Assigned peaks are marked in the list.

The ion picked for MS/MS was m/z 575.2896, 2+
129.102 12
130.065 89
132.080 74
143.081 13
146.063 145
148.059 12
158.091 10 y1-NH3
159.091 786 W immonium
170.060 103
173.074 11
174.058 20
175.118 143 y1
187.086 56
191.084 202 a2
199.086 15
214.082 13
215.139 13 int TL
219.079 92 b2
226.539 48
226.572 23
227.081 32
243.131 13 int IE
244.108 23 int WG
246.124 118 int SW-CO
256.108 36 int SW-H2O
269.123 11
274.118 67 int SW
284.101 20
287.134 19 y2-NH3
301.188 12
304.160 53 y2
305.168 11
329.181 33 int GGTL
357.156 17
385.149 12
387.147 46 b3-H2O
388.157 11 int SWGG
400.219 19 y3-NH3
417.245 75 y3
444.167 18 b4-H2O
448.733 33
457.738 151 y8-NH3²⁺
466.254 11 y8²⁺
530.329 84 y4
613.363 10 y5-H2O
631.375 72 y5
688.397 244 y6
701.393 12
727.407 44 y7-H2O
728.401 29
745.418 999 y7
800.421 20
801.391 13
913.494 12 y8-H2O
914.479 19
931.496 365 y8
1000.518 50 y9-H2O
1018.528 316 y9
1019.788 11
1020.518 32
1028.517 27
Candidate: MSWGGTLIER
Reliability: almost certain
Modifications: none; Explained intensity: 81%; Protein match: Peptide ABC transporter substrate-binding protein (CBS1_06675, A0ABX5QSF3); Protein positions: 63-72; Species: Fervidobacterium changbaicum; Order not fixed by the main ion series: none

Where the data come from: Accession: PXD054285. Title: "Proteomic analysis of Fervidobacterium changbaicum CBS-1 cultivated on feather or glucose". Sample: Fervidobacterium changbaicum. Sample conditions: strain: CBS-1; genome: CP026721. Peptides were produced with trypsin as the protease. Instrument | Orbitrap Exploris 480.